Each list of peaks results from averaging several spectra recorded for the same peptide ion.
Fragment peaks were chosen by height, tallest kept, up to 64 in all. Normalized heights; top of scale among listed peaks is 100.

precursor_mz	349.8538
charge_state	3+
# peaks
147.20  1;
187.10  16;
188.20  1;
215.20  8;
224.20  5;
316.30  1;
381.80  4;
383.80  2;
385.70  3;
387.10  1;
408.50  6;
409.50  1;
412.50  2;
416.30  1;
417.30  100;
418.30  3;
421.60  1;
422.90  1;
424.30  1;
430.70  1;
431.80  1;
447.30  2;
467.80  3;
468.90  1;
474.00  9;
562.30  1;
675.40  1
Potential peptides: {"TLASLDYHK": "very high"}
Molecular formula: C47H74N12O15; Explained intensity: 82%; Source protein: Replication factor C subunit 5 (rfc5, O94697); Species: Schizosaccharomyces pombe; Order not shown by the fragments: S4-D6, Y7-K9
Assigned peaks: 224.20 -> y3²⁺ | 381.80 -> y6²⁺ | 417.30 -> y7²⁺ | 474.00 -> y8²⁺ | 215.20 -> b2 | 408.50 -> y7-H2O²⁺ | 187.10 -> a2 or b4²⁺

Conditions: Source organism: Schizosaccharomyces pombe. The fragments were produced by CID. Low-resolution MS/MS; allow 0.5 m/z on fragment masses.